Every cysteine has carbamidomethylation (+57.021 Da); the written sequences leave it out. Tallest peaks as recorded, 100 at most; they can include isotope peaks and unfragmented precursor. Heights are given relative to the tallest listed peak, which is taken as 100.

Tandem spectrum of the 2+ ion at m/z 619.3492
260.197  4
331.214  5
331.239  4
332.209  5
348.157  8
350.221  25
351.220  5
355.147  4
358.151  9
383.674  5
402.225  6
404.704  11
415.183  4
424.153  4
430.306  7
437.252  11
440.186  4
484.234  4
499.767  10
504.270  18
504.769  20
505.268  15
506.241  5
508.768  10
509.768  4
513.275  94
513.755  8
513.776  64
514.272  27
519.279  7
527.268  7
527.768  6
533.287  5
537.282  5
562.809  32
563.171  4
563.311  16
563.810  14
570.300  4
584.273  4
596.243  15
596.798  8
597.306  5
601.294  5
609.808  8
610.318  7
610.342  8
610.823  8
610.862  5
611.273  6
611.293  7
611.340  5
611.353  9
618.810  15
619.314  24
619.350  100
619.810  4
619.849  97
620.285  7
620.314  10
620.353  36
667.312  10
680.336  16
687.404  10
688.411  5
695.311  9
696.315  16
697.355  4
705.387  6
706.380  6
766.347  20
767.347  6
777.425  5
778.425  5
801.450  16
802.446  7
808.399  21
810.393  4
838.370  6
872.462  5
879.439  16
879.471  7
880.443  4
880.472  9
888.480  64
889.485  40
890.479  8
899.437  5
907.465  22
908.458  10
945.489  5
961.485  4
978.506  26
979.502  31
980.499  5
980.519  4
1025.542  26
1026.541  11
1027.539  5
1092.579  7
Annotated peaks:
* 260.20 = y2 +IK
* 331.24 = y3 +A
* 430.31 = y4 +V
* 687.40 = y6 +EQ
* 801.45 = y7 +N
* 888.48 = y8 +S
* 1025.54 = y9 +H
* 513.28 = y9 2+
* 562.81 = y10 2+ +V
* 350.22 = b3 +IVH
* 437.25 = b4 +S
* 680.34 = b6 +NE
* 808.40 = b7 +Q
* 404.70 = b7 2+
* 907.47 = b8 +V
* 978.51 = b9 +A
* 504.27 = y9-H2O 2+
* 504.77 = y9-NH3 2+
* 332.21 = b3-H2O
* 533.29 = b5-H2O
* 961.49 = b9-NH3
* 879.47 = a8
* 610.34 = parent-H2O 2+
* 619.35 = parent 2+
* 505.27 = y9-NH3 2+ iso1
* 513.78 = y9 2+ iso1
* 563.31 = y10 2+ iso1
* 563.81 = y10 2+ iso2
* 619.85 = parent 2+ iso1
* 620.35 = parent 2+ iso2
* 688.41 = y6 iso1
* 802.45 = y7 iso1
* 889.49 = y8 iso1
* 979.50 = b9 iso1
* 980.50 = b9 iso2
* 1026.54 = y9 iso1
* 1027.54 = y9 iso2
Candidate sequences:
* IVHSNEQVAIK 50%
* LVHSNEQVAIK 50%

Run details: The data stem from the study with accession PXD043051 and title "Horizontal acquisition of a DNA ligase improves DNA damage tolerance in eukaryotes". Sample: Adineta vaga. Conditions of this sample: material: whole animal soluble protein extract. The digestion used trypsin. Run on timsTOF Pro.